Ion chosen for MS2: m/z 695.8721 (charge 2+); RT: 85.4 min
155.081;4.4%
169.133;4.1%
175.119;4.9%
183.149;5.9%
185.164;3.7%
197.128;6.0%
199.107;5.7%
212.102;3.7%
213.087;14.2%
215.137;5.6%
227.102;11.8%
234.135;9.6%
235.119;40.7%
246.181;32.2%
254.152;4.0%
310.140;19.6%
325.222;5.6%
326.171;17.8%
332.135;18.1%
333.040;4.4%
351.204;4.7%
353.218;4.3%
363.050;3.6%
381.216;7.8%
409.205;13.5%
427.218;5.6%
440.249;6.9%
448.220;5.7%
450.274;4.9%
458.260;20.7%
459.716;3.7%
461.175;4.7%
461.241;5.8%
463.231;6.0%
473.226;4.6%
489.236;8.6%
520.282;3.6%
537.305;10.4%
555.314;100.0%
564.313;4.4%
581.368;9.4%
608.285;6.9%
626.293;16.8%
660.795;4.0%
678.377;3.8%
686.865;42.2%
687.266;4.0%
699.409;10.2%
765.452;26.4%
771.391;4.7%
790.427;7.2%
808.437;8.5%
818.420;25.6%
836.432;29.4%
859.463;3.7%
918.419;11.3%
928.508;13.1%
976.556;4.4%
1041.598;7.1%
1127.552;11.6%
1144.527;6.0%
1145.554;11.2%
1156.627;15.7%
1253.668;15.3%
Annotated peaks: 246.181 [y2], 458.260 [y4], 555.314 [y5], 765.452 [y7], 928.508 [y8], 1041.598 [y9], 1156.627 [y10], 1253.668 [y11], 235.119 [b2], 463.231 [b4], 626.293 [b5], 836.432 [b7], 1145.554 [b10], 440.249 [y4-H2O], 537.305 [y5-H2O], 332.135 [b3-H2O], 608.285 [b5-H2O], 818.420 [b7-H2O], 1127.552 [b10-H2O], 808.437 [a7], 686.865 [p-H2O++], 213.087 [internal PD], 310.140 [internal PPD], 326.171 [internal PDI], 409.205 [internal PPDV], 489.236 [internal PDIY]
Peptide matches:
#1 HPDIYPIPPDVK | 99%
Mods: none
Calculated monoisotopic mass: 1389.7293 Da
Intensity explained: 72%
Bonds covered: 8 of 11
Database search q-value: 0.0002
Protein: Large ribosomal subunit protein uL6 (rplF, O67565)
Organism: Aquifex aeolicus
Order not shown by the fragments: P6-I7, P9-D10, V11-K12

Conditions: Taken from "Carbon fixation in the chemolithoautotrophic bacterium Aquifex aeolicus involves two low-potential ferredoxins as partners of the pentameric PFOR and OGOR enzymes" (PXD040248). Sample species: Aquifex aeolicus. Recorded for this sample: strain: VF5; material: cells; medium: SME mineral medium with thiosulfate under H2/CO2; time: late exponential phase; extract: total protein extract (5% SDS), S-Trap digestion. The peptides result from digestion with trypsin. Peptides were fragmented with HCD and the spectra were recorded on Q Exactive.